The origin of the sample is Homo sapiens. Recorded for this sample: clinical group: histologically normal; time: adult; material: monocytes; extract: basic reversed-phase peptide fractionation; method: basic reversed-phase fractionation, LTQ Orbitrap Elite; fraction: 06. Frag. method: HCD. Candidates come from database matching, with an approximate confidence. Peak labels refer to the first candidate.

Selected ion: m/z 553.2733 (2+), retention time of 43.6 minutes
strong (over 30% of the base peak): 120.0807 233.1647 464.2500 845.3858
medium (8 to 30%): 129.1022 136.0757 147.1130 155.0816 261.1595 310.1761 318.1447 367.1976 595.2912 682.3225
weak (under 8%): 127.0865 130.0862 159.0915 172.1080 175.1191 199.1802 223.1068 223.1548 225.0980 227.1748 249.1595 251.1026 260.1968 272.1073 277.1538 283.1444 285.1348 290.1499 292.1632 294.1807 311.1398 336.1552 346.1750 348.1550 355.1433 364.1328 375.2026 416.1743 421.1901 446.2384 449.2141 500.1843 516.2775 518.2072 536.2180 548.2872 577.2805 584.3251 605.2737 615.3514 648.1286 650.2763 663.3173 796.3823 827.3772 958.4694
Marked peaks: 147.1130 [y1], 310.1761 [y2], 367.1976 [y3], 464.2500 [y4], 595.2912 [y5], 682.3225 [y6], 845.3858 [y7], 958.4694 [y8], 261.1595 [b2], 129.1022 [y1-H2O], 130.0862 [y1-NH3], 292.1632 [y2-H2O], 446.2384 [y4-H2O], 827.3772 [y7-H2O], 233.1647 [a2], 127.0865 [int(PG-CO)], 155.0816 [int(PG)], 223.1068 [int(YS-CO)], 249.1595 [int(IY-CO)], 251.1026 [int(YS)], 277.1538 [int(IY)], 318.1447 [int(PGY)], 120.0807 [Imm-F], 136.0757 [Imm-Y]
Sequence: FIYSMPGYK (firm, 99%)
Precursor error: +0.6 ppm
Explained intensity: 85%
From protein: Twinfilin-2 (TWF2, Q6IBS0)
Taxon: Homo sapiens
Residues the ladder does not order: none